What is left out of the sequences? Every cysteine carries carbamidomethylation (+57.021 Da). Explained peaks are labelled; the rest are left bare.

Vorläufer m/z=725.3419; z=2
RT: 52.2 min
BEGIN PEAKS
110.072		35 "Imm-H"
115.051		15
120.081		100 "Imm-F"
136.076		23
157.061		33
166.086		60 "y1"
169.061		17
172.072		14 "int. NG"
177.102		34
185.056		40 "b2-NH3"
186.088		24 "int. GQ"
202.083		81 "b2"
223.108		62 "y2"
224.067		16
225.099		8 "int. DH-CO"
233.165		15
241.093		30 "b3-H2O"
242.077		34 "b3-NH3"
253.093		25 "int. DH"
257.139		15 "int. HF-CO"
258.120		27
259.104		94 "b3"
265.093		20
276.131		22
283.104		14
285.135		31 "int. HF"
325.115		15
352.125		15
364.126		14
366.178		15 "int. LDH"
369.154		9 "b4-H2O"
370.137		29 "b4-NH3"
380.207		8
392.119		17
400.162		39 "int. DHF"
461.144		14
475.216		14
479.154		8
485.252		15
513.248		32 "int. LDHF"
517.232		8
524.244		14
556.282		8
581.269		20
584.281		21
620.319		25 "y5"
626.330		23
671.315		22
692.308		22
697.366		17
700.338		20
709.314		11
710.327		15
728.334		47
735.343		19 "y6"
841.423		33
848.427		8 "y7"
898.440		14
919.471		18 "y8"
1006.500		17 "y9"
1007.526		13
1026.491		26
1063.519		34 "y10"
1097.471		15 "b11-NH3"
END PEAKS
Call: SNGQGSALDHFLGF 99%
Modifications: none
Formula: C64H92N18O21
Monoisotopic mass: 1448.6684 Da
Backbone bonds with an ion: 10 of 13
Protein: GTPase Era, mitochondrial (ERAL1, O75616)
Protein positions: 63-76
Protein's organism: Homo sapiens
Observed mass: 1448.669 Da
Residues the ladder does not order: S1-N2, H10-L12

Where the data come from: Sample source (organism): Homo sapiens. Fragmentation was carried out by HCD.